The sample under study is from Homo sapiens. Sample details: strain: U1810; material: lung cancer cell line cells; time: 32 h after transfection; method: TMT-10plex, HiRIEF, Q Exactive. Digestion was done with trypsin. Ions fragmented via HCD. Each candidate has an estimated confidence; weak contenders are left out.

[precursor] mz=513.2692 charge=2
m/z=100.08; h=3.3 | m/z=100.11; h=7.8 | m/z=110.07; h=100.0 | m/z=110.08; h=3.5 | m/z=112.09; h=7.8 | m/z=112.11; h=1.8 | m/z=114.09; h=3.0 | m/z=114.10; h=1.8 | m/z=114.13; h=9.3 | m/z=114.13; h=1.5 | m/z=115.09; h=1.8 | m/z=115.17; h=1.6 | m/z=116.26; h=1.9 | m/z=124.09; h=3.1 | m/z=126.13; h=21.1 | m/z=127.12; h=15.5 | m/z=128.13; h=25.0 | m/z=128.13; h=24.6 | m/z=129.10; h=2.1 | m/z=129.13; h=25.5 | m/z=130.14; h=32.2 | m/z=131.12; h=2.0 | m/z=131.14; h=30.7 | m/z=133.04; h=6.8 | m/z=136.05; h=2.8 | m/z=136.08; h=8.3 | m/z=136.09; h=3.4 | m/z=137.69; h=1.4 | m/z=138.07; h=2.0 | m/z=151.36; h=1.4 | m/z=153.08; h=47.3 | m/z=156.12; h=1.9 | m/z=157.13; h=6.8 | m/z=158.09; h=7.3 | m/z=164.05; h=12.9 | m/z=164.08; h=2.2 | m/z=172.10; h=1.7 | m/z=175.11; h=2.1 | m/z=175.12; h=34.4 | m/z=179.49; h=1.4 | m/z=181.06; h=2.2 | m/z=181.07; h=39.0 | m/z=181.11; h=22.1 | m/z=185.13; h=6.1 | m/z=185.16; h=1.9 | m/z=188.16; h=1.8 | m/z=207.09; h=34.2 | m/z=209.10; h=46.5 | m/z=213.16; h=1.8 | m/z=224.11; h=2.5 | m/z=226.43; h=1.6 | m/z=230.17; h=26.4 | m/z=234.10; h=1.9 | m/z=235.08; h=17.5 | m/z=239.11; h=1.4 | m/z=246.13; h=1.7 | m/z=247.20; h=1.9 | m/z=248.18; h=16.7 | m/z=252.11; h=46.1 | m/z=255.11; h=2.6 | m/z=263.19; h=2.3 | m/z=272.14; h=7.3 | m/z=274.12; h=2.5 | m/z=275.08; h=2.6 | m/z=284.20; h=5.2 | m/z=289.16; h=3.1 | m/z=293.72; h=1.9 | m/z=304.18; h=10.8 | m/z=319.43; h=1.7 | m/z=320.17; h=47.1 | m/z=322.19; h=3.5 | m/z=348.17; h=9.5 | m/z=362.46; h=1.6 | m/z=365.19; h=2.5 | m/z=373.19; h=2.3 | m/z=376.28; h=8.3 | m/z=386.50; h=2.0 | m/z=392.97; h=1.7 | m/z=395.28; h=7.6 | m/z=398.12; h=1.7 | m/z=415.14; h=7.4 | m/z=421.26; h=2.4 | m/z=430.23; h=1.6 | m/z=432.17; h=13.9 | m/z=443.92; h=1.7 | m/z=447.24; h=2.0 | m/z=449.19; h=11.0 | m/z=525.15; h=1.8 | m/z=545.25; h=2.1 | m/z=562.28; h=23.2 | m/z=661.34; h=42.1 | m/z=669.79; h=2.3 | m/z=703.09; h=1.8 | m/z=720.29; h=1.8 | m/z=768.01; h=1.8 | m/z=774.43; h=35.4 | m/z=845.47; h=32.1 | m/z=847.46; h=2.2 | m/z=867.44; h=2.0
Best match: [Carbamyl]-HAIVIC[Carbamidomethyl]NR (0.99)
Error: +0.2 ppm | Cleavages seen: 7 of 7 | Protein match: Coatomer subunit alpha (COPA, P53621) | Protein's organism: Homo sapiens | Order taken from the database: none
Identified fragments:
immonium H 110.07
immonium R-NH3 112.09
immonium C(cam) 133.04
a1 153.08
AI-CO internal 157.13
y1-NH3 158.09
y1 175.12
b1 181.07
AI internal 185.13
IV-CO internal 185.16
IV internal 213.16
a2 224.11
b2-H2O 234.10
IC[Carbamidomethyl]-CO internal 246.13
b2 252.11
y2-NH3 272.14
IC[Carbamidomethyl] internal 274.12
C[Carbamidomethyl]N internal 275.08
AIV internal 284.20
y2 289.16
b3 365.19
VIC[Carbamidomethyl] internal 373.19
y3-NH3 432.17
y3 449.19
y4-NH3 545.25
y4 562.28
y5 661.34
y6 774.43
y7 845.47